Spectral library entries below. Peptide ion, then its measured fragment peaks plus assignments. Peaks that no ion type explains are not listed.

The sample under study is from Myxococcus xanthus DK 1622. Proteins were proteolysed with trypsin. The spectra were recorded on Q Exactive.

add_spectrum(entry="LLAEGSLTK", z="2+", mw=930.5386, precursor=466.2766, data=[(74.0609,12,"immonium T"),(84.0450,2,"immonium E-H2O"),(84.0815,7,"immonium K-NH3"),(86.0971,100,"immonium L/I"),(102.0556,1,"immonium E"),(129.1024,8,"y(1)-H2O"),(130.0864,6,"y(1)-NH3"),(147.1128,9,"y(1)"),(157.1337,1,"int LA-CO"),(185.1289,2,"int LA"),(199.1805,32,"a(2)"),(201.0871,1,"int AE"),(201.1239,1,"int SL"),(227.1754,10,"b(2)"),(230.1504,1,"y(2)-H2O"),(248.1606,5,"y(2)"),(258.1077,1,"int AEG"),(345.1401,1,"int AEGS"),(361.2448,2,"y(3)"),(505.2983,5,"y(5)"),(634.3404,4,"y(6)"),(687.3704,1,"y(7)-H2O"),(705.3779,20,"y(7)"),(818.4612,4,"y(8)")])
Conf.: high

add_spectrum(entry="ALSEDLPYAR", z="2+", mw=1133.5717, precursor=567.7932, data=[(84.0451,10,"immonium E-H2O"),(86.0971,100,"immonium L/I"),(102.0555,8,"immonium E"),(136.0758,14,"immonium Y"),(157.1337,41,"a(2)"),(175.1194,22,"y(1)"),(185.1287,15,"b(2)"),(244.1656,4,"a(3)"),(332.1083,9,"int SED"),(506.2724,22,"y(4)"),(619.3565,18,"y(5)"),(734.3824,9,"y(6)"),(863.4302,6,"y(7)"),(950.4582,22,"y(8)")])
Conf.: high

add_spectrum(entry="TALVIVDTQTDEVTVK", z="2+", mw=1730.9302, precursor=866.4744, data=[(129.1023,5,"y(1)-H2O"),(130.0863,3,"y(1)-NH3"),(145.0970,12,"a(2)"),(147.1126,8,"y(1)"),(173.0921,61,"b(2)"),(185.1649,23,"int LV-CO"),(201.1237,5,"int VT"),(213.1596,22,"int LV"),(245.0772,2,"int DE"),(246.1800,3,"y(2)"),(268.1656,5,"b(3)-H2O"),(286.1760,100,"b(3)"),(326.2455,5,"int LVI"),(328.1859,2,"int IVD"),(347.2275,13,"y(3)"),(357.2499,19,"a(4)"),(367.2340,13,"b(4)-H2O"),(385.2443,58,"b(4)"),(446.1894,3,"int DTQT"),(446.2970,7,"y(4)"),(470.3299,2,"a(5)"),(480.3172,6,"b(5)-H2O"),(498.3286,14,"b(5)"),(575.3430,9,"y(5)"),(597.4014,2,"b(6)"),(690.3661,2,"y(6)"),(791.4143,9,"y(7)"),(919.4725,3,"y(8)"),(1020.5192,18,"y(9)"),(1117.5332,3,"y(10)-H2O"),(1118.5244,3,"y(10)-NH3"),(1135.5479,34,"y(10)"),(1234.6160,47,"y(11)"),(1329.6946,2,"y(12)-H2O"),(1347.6970,35,"y(12)"),(1446.7574,11,"y(13)")])
Conf.: high

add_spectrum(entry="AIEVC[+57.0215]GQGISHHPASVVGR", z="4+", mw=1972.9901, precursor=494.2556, data=[(157.1336,100,"a(2)"),(175.1193,20,"y(1)"),(185.1285,32,"b(2)"),(314.1722,7,"b(3)"),(338.1824,15,"int ISH"),(343.2033,14,"y(7)++"),(346.1182,8,"int C[+57.0215]GQ"),(411.7325,8,"y(8)++"),(517.3102,19,"y(5)"),(521.2604,12,"y(15)+++"),(523.7772,11,"y(10)++"),(588.3486,10,"y(6)"),(608.8304,29,"y(12)++"),(664.3466,11,"y(13)-NH3++"),(685.3992,81,"y(7)"),(701.3729,27,"y(14)++"),(781.3837,19,"y(15)++"),(822.4587,22,"y(8)"),(1046.5505,7,"y(10)")])
Conf.: high